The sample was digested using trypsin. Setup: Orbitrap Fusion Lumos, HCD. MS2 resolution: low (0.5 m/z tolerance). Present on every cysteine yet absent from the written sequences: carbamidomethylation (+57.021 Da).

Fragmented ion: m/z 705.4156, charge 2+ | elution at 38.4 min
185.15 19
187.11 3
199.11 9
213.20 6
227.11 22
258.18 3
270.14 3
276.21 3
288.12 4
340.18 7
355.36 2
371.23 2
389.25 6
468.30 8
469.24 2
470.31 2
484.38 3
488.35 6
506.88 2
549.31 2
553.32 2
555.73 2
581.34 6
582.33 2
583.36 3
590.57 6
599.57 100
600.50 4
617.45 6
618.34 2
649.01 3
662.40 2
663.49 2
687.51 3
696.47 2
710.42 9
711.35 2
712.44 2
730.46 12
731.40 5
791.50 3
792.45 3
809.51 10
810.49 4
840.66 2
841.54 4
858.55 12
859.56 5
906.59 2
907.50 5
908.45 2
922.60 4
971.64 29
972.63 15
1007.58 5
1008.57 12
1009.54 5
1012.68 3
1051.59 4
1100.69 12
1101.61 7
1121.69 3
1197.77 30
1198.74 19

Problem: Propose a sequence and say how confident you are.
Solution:
1. IVPELQLEVLEK: high

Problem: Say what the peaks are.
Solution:
  276.21 y2
  389.25 y3
  488.35 y4
  617.45 y5
  730.46 y6
  858.55 y7
  971.64 y8
  1100.69 y9
  1197.77 y10
  599.57 y10^2+
  649.01 y11^2+
  213.20 b2
  922.60 b8
  258.18 y2-H2O
  371.23 y3-H2O
  712.44 y6-H2O
  840.66 y7-H2O
  841.54 y7-NH3
  662.40 b6-H2O
  663.49 b6-NH3
  185.15 a2
  696.47 p-H2O^2+
  618.34 y5 iso1
  731.40 y6 iso1
  859.56 y7 iso1
  972.63 y8 iso1
  1101.61 y9 iso1
  1198.74 y10 iso1